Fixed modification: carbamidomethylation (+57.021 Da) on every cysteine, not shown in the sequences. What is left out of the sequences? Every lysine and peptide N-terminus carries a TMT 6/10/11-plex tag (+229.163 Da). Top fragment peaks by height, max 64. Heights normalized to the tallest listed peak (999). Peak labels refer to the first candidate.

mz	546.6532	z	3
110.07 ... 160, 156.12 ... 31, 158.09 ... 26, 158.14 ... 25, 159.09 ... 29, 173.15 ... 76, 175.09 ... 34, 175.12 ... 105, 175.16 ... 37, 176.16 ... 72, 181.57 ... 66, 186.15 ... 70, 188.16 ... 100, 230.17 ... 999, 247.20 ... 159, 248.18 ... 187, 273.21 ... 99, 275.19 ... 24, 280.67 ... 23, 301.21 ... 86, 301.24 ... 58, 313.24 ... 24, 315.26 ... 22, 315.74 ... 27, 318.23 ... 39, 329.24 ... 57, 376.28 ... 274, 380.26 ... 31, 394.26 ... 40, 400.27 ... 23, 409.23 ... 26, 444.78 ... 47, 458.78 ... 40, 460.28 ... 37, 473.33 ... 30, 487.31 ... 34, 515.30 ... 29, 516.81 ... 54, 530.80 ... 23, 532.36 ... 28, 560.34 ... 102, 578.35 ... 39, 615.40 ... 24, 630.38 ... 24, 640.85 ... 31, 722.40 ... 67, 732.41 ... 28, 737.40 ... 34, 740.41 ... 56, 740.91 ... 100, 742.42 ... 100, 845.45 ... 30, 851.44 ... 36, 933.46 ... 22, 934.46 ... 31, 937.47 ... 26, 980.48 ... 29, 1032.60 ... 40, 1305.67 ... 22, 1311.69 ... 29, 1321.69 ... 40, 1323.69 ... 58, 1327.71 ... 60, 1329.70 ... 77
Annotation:
- 159.09: W immonium
- 230.17: cleaved tag
- 273.21: a1
- 301.21: b1
- 376.28: y1
- 394.26: b3++
- 458.78: b4++
- 530.80: b6++
- 560.34: y2-H2O
- 578.35: y2
- 722.40: y4
- 851.44: y5
- 980.48: y6
Top candidate: AKEEGSW(+15.99)K
Probability correct: 90%
PTMs: oxidation on W7
Elemental formula: C65[13C]12H123N14[15N]3O21
Calculated monoisotopic mass: 1636.9393 Da
Mass error: -0.9 ppm
Matched intensity: 42%
Bonds covered: 6 of 7
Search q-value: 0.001
Measured neutral mass: 1636.938 Da
Residues the ladder does not order: G5-S6

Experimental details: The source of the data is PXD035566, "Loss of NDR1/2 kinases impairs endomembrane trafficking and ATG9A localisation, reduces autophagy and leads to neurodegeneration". The sample was taken from Mus musculus. Sample details: strain: C57BL/6J background; material: hippocampus; time: postnatal day 20; extract: total proteome (phospho-enrichment flow-through), high-pH reversed-phase fraction; tmt mix: 5 control and 5 Ndr1/2 double knockout hippocampi; fraction: high-pH fraction 4. Peptides were generated by digestion with trypsin. Fragmentation: HCD; instrument: Orbitrap Eclipse.